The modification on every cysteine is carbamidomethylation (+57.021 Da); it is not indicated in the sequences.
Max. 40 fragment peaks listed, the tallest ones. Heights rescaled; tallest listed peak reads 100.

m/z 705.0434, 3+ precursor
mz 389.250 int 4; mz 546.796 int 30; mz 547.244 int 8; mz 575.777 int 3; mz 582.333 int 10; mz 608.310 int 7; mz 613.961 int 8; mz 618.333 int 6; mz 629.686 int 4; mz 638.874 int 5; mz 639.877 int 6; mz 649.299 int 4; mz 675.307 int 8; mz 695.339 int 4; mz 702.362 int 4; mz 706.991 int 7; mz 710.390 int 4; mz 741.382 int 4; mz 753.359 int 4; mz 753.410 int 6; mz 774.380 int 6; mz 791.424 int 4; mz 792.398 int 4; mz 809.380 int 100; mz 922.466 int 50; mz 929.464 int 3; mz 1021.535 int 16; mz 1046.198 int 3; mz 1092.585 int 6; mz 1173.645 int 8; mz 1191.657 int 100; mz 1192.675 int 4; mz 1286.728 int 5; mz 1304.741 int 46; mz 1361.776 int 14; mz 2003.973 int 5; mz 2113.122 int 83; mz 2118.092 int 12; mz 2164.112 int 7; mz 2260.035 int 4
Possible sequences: {"ALGHPAMLSK[+86.0368]VLGGSFADQK": "40%"}
Observed mass: 2112.108 Da
Identified fragments:
y5	608.310
y6	695.339
y8	809.380
y9	922.466
y10	1021.535
y11²⁺	618.333
b8	791.424
b10	1092.585
b10²⁺	546.796
b11	1191.657
b12	1304.741
b13	1361.776
b15²⁺	753.410
b11-H2O	1173.645
b12-H2O	1286.728
p	2113.122

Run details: Origin (species): Mus musculus. Conditions of this sample: material: kidney. Peptides were produced with trypsin as the protease. The measurements were made on timsTOF Pro. Fragments with a clear isotope pattern were recalculated as singly charged ions.